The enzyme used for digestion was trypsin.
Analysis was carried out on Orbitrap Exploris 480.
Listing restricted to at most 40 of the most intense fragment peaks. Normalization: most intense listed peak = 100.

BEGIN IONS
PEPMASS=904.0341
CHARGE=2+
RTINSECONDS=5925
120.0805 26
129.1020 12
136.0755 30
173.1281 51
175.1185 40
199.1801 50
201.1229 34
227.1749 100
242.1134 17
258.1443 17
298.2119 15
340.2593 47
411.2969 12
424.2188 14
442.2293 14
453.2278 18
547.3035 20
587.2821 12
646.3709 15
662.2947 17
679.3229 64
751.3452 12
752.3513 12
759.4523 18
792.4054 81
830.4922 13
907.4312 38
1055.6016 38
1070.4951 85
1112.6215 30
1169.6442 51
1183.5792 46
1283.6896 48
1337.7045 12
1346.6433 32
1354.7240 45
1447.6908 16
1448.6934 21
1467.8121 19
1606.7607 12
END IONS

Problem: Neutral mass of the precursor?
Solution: From (m/z − 1.00728) × 2 we get 1806.054 Da.

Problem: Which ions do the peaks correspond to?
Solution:
175.1185 y1 +R
547.3035 y4 +QIM
646.3709 y5 +V
759.4523 y6 +L
830.4922 y7 +A
1055.6016 y9 +PQ
1112.6215 y10 +G
1169.6442 y11 +G
1283.6896 y12 +N
1354.7240 y13 +A
1467.8121 y14 +L
227.1749 b2 +LI
340.2593 b3 +I
1337.7045 y13-NH3
199.1801 a2
298.2119 ILA internal
411.2969 IILA internal

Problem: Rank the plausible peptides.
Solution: LIILANGGPQALVQIMR (0.99)

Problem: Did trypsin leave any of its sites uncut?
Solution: Zero.

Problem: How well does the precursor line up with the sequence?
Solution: Against the calculated m/z of 904.0348, the error is -0.7 ppm.